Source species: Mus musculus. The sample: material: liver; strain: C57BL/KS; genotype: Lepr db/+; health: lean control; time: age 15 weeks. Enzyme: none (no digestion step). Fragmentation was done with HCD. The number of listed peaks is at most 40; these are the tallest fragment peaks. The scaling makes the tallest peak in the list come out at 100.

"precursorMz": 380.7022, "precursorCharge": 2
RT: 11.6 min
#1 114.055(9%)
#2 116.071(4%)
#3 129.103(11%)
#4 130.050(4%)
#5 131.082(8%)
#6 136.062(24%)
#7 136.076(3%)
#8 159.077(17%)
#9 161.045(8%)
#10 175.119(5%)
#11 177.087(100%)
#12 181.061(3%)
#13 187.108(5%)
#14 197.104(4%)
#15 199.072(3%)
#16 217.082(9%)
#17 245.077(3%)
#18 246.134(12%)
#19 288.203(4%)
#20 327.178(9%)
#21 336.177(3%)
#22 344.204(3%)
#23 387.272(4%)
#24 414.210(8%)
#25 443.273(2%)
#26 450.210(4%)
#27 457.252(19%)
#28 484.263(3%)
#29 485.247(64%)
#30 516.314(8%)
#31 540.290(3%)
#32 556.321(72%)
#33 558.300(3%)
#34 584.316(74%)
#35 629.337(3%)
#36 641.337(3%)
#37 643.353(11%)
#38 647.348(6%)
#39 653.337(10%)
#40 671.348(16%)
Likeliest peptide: (+42.01)-AGRSAVSA (0.99)
Intensity explained: 75%
Backbone bonds with an ion: 6 of 7
Protein: Cytochrome b-c1 complex subunit 7 (Uqcrb, Q9D855)
Protein positions: 2-9
Neutral mass: 759.390 Da
Order taken from the database: G2-R3
Identified fragments: 114.055 = b1 | 159.077 = y2-H2O | 177.087 = y2 | 187.108 = internal-VS | 327.178 = b3 | 336.177 = b7 2+ | 414.210 = b4 | 457.252 = a5 | 485.247 = b5 | 556.321 = a6 | 584.316 = b6 | 629.337 = y7-H2O | 643.353 = a7 | 647.348 = y7 | 653.337 = b7-H2O | 671.348 = b7